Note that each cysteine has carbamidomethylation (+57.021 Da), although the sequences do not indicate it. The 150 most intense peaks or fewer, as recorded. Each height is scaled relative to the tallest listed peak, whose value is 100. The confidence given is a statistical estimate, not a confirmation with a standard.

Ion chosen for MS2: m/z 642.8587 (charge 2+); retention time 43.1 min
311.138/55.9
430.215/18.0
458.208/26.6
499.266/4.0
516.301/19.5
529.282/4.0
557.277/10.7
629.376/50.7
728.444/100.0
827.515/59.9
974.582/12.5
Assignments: b3 311.138 | b4 458.208 | y4-NH3 499.266 | y4 516.301 | a5 529.282 | b5 557.277 | y5 629.376 | y6 728.444 | y7 827.515 | y8 974.582
Leading candidate: [Gln->pyro-Glu]-QQAFVVINNLR
Confidence in the match: highly likely
Formula: C58H93N17O16
Theoretical neutral mass: 1283.6986 Da
Error: +3.3 ppm
Neutral mass: 1283.703 Da
Stretches of unproven order: Q1-A3, N8-R11

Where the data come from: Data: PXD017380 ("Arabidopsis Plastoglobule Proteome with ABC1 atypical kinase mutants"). Organism(s): Arabidopsis thaliana. Recorded for this sample: strain: Col-0; time: 2.5 weeks growth; medium: soil, 16 hour photoperiod. enzyme=trypsin. The mass spectrometer used for acquisition was Q Exactive.